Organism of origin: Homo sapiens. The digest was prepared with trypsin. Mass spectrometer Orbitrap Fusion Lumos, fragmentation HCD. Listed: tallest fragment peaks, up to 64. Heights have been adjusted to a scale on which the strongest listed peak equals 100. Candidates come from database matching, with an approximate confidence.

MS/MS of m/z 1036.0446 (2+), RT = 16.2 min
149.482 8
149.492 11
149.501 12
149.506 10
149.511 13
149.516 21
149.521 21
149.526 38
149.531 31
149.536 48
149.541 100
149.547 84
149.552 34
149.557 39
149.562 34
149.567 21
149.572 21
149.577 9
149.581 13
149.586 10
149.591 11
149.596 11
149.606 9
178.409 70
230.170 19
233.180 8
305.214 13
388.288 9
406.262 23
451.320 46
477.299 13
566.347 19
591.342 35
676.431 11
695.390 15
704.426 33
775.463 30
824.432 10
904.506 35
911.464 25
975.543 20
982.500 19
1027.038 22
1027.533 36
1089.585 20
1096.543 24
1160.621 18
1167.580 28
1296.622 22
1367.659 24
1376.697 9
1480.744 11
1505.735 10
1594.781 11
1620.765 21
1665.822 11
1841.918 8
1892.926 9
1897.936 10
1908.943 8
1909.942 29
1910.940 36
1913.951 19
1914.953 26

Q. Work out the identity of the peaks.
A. y1 = 451.32 | y2 = 566.35 | y3 = 695.39 | y4 = 824.43 | y5 = 911.46 | y6 = 982.50 | y7 = 1096.54 | y8 = 1167.58 | y9 = 1296.62 | y10 = 1367.66 | y11 = 1480.74 | y12 = 1594.78 | y13 = 1665.82 | b1 = 406.26 | b2 = 477.30 | b3 = 591.34 | b4 = 704.43 | b5 = 775.46 | b6 = 904.51 | b7 = 975.54 | b8 = 1089.59 | b9 = 1160.62 | b11 = 1376.70 | b12 = 1505.74 | b13 = 1620.77 | a4 = 676.43 | precursor-H2O++ = 1027.04 | precursor-NH3++ = 1027.53 | whole tag = 305.21

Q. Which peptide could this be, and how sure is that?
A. [TMTpro]-TANLAEANASEEDK[TMTpro] (almost certain, 99%)